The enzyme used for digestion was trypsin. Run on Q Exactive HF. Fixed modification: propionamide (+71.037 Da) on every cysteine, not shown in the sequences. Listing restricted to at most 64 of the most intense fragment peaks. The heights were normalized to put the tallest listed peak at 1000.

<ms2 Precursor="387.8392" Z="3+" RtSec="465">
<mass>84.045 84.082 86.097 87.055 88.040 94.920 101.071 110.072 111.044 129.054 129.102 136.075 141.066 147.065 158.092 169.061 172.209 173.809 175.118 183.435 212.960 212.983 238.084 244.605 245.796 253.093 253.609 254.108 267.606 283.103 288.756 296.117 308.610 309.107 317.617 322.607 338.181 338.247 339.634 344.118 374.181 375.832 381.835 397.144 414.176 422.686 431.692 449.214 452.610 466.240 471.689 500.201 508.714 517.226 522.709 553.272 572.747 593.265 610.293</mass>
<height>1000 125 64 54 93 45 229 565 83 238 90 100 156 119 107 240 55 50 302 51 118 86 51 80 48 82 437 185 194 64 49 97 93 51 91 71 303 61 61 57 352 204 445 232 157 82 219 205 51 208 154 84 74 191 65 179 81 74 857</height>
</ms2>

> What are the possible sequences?
QGNDHGSQYR
Certainty: 99%

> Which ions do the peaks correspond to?
  84.05 immonium Q-NH3
  87.06 immonium N
  88.04 immonium D
  101.07 a1
  110.07 immonium H
  136.08 immonium Y
  158.09 a2
  169.06 b2-NH3
  175.12 y1
  253.09 internal DH
  267.61 b5-H2O²⁺
  283.10 b3-NH3
  296.12 b6-H2O²⁺
  338.18 y2
  339.63 b7-H2O²⁺
  374.18 y6²⁺
  381.84 precursor-H2O³⁺
  397.14 b4-H2O
  422.69 y7-H2O²⁺
  431.69 y7²⁺
  449.21 y3-NH3
  466.24 y3
  508.71 y9-NH3²⁺
  517.23 y9²⁺
  553.27 y4
  593.27 y5-NH3
  610.29 y5

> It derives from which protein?
Mitochondrial peptide methionine sulfoxide reductase (MSRA, P54149), residues 147 to 156.

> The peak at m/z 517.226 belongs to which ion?
mz=517.226; ion=y9²⁺; description=the last 9 residues (GNDHGSQYR), charge 2+

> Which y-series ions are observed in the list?
y1, y2, y3, y4, y5, y6, y7 and y9.

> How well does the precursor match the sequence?
A theoretical m/z of 387.8392 puts the error at -0.1 ppm.